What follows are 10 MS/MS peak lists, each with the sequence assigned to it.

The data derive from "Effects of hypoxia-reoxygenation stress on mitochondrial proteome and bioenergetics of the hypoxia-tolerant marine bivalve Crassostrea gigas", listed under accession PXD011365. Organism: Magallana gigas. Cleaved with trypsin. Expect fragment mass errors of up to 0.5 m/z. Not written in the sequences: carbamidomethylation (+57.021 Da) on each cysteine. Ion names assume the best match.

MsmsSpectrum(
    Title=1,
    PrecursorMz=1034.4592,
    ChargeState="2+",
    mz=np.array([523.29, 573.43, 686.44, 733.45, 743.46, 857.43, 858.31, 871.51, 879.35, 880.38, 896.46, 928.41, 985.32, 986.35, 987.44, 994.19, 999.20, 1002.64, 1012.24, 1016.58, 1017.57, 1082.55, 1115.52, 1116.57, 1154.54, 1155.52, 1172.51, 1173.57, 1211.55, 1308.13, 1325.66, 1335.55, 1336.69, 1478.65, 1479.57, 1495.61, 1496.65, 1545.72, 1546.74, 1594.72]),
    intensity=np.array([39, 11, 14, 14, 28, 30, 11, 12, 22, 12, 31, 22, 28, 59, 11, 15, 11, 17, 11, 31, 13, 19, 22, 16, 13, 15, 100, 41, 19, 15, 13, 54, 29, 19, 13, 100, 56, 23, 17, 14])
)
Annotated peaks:
  523.29 y5
  686.44 y6
  743.46 y7
  857.43 y8
  986.35 y9
  1115.52 y10
  1172.51 y11
  1335.55 y12
  1495.61 y13
  1594.72 y14
  871.51 y15++
  928.41 y16++
  573.43 b5
  733.45 b6
  896.46 b7
  1082.55 b9
  1211.55 b10
  1325.66 b11
  1545.72 b13
  1154.54 y11-H2O
  1155.52 y11-NH3
  1478.65 y13-NH3
  879.35 b7-NH3
  858.31 y8 M+1
  880.38 b7-NH3 M+1
  987.44 y9 M+1
  1116.57 y10 M+1
  1173.57 y11 M+1
  1336.69 y12 M+1
  1479.57 y13-NH3 M+1
  1496.65 y13 M+1
  1546.74 b13 M+1
Proposed sequence: VINFVCYGEENGYSAM[Oxidation]AK [near certain]
Calculated monoisotopic mass: 2066.9078 Da | Share of listed intensity explained: 86% | Precursor neutral mass: 2066.904 Da | Order not fixed by the main ion series: V1-I2, S14-K18

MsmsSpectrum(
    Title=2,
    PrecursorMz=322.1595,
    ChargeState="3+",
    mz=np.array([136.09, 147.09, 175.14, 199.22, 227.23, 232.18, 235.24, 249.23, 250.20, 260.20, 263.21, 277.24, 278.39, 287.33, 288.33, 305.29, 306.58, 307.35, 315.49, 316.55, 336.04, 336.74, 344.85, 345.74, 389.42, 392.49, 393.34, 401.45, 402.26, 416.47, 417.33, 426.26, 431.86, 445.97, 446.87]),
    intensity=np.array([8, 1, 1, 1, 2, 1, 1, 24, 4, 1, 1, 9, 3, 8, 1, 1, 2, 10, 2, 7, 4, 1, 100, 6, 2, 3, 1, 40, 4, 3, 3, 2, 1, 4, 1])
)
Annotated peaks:
  287.33 y4++
  344.85 y5++
  401.45 y6++
  277.24 b2
  249.23 a2
Proposed sequence: YIDFNHR [near certain]
Calculated monoisotopic mass: 963.4563 Da | Share of listed intensity explained: 68% | Precursor neutral mass: 963.457 Da | Order not fixed by the main ion series: F4-R7

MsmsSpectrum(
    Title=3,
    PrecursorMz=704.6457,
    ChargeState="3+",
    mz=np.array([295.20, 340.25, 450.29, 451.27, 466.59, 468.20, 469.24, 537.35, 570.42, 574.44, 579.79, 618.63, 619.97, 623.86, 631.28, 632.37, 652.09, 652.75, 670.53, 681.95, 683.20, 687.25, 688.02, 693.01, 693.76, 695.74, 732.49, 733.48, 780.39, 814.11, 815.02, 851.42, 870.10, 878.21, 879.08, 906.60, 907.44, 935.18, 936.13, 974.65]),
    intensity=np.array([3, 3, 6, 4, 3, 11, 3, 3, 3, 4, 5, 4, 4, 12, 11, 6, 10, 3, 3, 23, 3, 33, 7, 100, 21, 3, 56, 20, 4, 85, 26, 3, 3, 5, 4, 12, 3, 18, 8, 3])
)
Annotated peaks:
  574.44 y5
  681.95 y13++
  732.49 y14++
  814.11 y15++
  906.60 y17++
  935.18 y18++
  623.86 y18+++
  468.20 b5-H2O
  631.28 b6-H2O
  632.37 b6-H2O M+1
Proposed sequence: ENGGQYTCEAATQGAPSDKK [very likely]
Calculated monoisotopic mass: 2110.9226 Da | Share of listed intensity explained: 44% | Precursor neutral mass: 2110.915 Da | Order not fixed by the main ion series: E1-N2, G4-Q5, C8-A15, P16-K20

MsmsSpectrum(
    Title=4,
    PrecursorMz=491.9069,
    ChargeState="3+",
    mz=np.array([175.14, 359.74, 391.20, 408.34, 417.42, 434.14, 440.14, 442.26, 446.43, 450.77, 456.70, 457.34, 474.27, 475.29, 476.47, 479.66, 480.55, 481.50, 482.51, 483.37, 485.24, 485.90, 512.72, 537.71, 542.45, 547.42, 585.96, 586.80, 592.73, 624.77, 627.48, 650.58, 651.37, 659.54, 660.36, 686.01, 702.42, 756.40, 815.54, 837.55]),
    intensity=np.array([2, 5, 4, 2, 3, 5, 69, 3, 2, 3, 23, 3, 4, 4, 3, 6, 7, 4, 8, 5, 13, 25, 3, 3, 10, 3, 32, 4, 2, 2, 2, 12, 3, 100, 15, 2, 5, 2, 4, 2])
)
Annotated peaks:
  175.14 y1
  547.42 y4
  359.74 y6++
  417.42 y7++
  485.90 y8++
  542.45 y9++
  585.96 y10++
  659.54 y11++
  440.14 y11+++
  391.20 b4
  756.40 b7
  650.58 b12++ or y11-H2O++
Proposed sequence: GVFSIHDNGKEDR [near certain]
Calculated monoisotopic mass: 1472.7008 Da | Share of listed intensity explained: 65% | Precursor neutral mass: 1472.699 Da | Order not fixed by the main ion series: G1-V2, N8-G9, K10-D12

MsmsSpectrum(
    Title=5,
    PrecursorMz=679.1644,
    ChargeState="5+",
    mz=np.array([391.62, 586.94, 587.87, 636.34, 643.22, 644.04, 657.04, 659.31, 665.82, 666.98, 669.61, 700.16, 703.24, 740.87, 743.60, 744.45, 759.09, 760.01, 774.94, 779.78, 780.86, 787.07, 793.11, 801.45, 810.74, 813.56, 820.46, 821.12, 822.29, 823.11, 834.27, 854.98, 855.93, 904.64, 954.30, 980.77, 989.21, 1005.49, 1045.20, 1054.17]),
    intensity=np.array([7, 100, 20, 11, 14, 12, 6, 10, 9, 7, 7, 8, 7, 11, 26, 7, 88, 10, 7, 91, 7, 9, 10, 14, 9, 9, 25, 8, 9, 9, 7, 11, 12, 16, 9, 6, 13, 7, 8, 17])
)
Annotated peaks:
  813.56 y7
  586.94 y10++
  700.16 y12++
  743.60 y13++
  793.11 y14++
  759.09 y20+++
  1005.49 b8
  854.98 b14++
  904.64 b15++
  954.30 b16++
  1054.17 b18++
  703.24 b18+++
  1045.20 b18-H2O++
  740.87 b12++ or b19+++
Proposed sequence: NYDELEKLIPQHDIVVSLLPYVFHPDVAK [very likely]
Calculated monoisotopic mass: 3390.7864 Da | Share of listed intensity explained: 49% | Precursor neutral mass: 3390.786 Da | Order not fixed by the main ion series: N1-L8, P10-I14, P20-V22, F23-K29

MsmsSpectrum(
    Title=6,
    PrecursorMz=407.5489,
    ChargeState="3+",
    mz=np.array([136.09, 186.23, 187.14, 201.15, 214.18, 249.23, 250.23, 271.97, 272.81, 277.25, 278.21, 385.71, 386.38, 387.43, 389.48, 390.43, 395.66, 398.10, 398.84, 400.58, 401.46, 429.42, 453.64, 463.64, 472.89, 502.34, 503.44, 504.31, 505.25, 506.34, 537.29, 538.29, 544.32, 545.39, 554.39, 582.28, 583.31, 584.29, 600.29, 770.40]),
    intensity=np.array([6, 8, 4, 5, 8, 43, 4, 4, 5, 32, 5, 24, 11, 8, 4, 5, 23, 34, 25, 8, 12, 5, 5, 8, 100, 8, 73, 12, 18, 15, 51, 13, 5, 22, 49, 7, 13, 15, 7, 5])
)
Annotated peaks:
  544.32 y4
  272.81 y4++
  770.40 y6
  385.71 y6++
  429.42 y7++
  472.89 y8++
  554.39 y9++
  277.25 b2
  545.39 y9-H2O++
  249.23 a2
  136.09 imm. Y
Proposed sequence: IYSSPEFHLK [near certain]
Calculated monoisotopic mass: 1219.6237 Da | Share of listed intensity explained: 42% | Precursor neutral mass: 1219.625 Da | Order not fixed by the main ion series: P5-E6, F7-K10

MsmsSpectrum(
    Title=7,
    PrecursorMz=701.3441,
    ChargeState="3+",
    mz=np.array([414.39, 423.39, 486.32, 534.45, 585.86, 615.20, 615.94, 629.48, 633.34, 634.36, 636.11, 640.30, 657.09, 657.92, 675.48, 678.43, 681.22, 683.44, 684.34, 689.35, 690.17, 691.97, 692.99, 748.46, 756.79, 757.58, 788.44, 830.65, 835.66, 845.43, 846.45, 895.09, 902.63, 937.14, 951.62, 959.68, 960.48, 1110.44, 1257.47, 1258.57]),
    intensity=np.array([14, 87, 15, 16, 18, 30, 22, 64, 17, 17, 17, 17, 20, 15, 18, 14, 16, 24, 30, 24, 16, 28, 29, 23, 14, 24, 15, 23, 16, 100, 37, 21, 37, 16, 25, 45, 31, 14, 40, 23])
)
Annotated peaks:
  486.32 y4
  633.34 y5
  748.46 y6
  845.43 y7
  423.39 y7++
  675.48 y11++
  756.79 y12++
  830.65 y13++
  895.09 y14++
  959.68 y15++
  640.30 y15+++
  1110.44 b9
  1257.47 b10
  629.48 b10++
  846.45 y7 M+1
  1258.57 b10 M+1
Proposed sequence: ALEEFYDKNFPDFTPLR [near certain]
Calculated monoisotopic mass: 2101.0157 Da | Share of listed intensity explained: 52% | Precursor neutral mass: 2101.010 Da | Order not fixed by the main ion series: A1-L2, D7-N9, T14-R17

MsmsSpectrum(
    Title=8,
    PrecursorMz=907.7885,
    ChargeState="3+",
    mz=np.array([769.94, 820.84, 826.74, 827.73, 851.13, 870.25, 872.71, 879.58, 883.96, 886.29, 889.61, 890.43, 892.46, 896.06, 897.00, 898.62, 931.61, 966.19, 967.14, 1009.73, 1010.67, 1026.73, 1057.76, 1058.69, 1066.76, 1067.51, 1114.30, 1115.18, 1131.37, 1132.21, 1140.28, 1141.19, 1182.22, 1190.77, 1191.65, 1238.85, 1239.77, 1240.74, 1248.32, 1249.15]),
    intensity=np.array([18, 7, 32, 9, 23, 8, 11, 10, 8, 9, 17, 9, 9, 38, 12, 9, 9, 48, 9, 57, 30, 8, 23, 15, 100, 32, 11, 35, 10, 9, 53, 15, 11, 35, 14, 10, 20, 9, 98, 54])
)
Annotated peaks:
  931.61 y8
  851.13 y15++
  966.19 y17++
  1009.73 y18++
  1066.76 y19++
  1140.28 y20++
  1190.77 y21++
  1248.32 y22++
  870.25 y23+++
  896.06 b16++
  1026.73 y9-H2O
  892.46 a8 or y16-H2O++
Proposed sequence: LIDTFNSETPEEVMALTSLPEKEK [very likely]
Calculated monoisotopic mass: 2720.3466 Da | Share of listed intensity explained: 51% | Precursor neutral mass: 2720.344 Da | Order not fixed by the main ion series: E8-T9, P10-L16, T17-K24

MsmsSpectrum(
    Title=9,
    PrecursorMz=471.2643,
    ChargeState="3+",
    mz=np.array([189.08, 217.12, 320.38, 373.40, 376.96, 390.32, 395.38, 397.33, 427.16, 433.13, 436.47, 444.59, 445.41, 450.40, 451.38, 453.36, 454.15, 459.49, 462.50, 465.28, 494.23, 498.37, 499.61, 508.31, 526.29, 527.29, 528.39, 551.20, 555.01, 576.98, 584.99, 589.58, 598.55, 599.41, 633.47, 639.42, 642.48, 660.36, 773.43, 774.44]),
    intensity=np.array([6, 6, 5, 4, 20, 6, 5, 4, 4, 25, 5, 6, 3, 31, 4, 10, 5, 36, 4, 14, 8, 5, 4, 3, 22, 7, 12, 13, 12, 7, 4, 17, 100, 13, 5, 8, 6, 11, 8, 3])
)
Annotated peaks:
  397.33 y3
  526.29 y4
  639.42 y5
  376.96 y6++
  498.37 y8++
  555.01 y9++
  598.55 y10++
  433.13 y11+++
  217.12 b2
  660.36 b6
  773.43 b7
  576.98 b10++
  633.47 b11++
  589.58 y10-H2O++
  528.39 b5-NH3
  189.08 a2
  465.28 p-H2O+++
  774.44 b7 M+1
Proposed sequence: DTSLKDLLEHLK [near certain]
Calculated monoisotopic mass: 1410.7718 Da | Share of listed intensity explained: 60% | Precursor neutral mass: 1410.771 Da | Order not fixed by the main ion series: K5-D6

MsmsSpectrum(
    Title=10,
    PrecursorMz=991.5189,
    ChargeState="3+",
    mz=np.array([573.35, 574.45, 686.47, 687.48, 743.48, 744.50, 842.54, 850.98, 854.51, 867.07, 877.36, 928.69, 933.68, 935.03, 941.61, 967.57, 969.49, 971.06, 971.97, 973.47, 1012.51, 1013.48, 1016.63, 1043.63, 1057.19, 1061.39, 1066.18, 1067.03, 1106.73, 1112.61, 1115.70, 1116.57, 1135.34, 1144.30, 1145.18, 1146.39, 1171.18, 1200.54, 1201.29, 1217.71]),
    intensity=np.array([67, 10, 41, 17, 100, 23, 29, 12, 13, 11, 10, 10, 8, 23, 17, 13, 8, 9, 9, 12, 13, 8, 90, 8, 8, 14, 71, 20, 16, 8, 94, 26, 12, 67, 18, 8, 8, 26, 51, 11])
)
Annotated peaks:
  573.35 y5
  686.47 y6
  743.48 y7
  842.54 y8
  941.61 y9
  1012.51 y10
  1217.71 b12
  867.07 b17++
  1016.63 b20++
  1066.18 b21++
  1115.70 b22++
  1144.30 b23++
  854.51 b9-H2O
  967.57 b10-H2O
  1057.19 b21-H2O++
  1106.73 b22-H2O++
  1135.34 b23-H2O++
  574.45 y5 M+1
  687.48 y6 M+1
  744.50 y7 M+1
  1013.48 y10 M+1
Proposed sequence: LSTGAIEEAIMTSEDIAEVAVVGIPDTLK [very likely]
Calculated monoisotopic mass: 2971.5311 Da | Share of listed intensity explained: 72% | Precursor neutral mass: 2971.535 Da | Order not fixed by the main ion series: L1-T12, S13-A17, E18-V19, P25-K29